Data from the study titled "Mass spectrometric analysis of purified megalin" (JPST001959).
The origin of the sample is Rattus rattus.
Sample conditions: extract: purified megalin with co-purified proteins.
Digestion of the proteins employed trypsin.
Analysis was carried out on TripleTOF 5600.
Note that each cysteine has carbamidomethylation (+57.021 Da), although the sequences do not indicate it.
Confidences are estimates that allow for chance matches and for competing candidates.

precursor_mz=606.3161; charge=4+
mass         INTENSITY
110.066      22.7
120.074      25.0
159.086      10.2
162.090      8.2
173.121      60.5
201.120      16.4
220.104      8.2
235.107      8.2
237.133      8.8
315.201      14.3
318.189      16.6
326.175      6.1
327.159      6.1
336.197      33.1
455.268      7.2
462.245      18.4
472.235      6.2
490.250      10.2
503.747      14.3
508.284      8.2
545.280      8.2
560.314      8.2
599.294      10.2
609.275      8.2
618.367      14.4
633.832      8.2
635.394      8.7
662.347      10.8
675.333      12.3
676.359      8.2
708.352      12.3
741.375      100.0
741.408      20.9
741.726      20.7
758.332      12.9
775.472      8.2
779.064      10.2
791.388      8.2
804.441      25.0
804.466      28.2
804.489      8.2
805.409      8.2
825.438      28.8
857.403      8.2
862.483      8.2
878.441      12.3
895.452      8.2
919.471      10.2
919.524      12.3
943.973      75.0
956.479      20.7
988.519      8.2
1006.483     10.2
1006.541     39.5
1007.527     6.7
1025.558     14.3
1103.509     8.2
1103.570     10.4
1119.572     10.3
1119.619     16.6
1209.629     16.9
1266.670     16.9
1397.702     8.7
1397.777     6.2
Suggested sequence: SIVVHPTAGYMFLSDWFRPAK - high, 99%
Mods: none | Molecular formula: C115H168N28O28S | Calculated monoisotopic mass: 2421.2304 Da | Mass error: +2.0 ppm | Matched intensity: 37% | Bond coverage: 13 of 20 | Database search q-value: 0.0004 | Observed mass: 2421.235 Da | Stretches of unproven order: T7-G9, F12-S14, F17-R18, P19-K21
Peak labels:
201.120 → b(2)
315.201 → y(3)
490.250 → internal WFR
618.367 → y(5)
633.832 → y(10)^2
675.333 → y(17)^3
708.352 → y(18)^3
741.375 → y(19)^3
779.064 → y(20)^3
804.441 → y(6)
862.483 → b(9)
895.452 → y(15)^2
919.471 → y(7)
943.973 → y(16)^2
988.519 → y(8)-H2O
1007.527 → b(10)-H2O
1025.558 → b(10)
1266.670 → y(10)
1397.702 → y(11)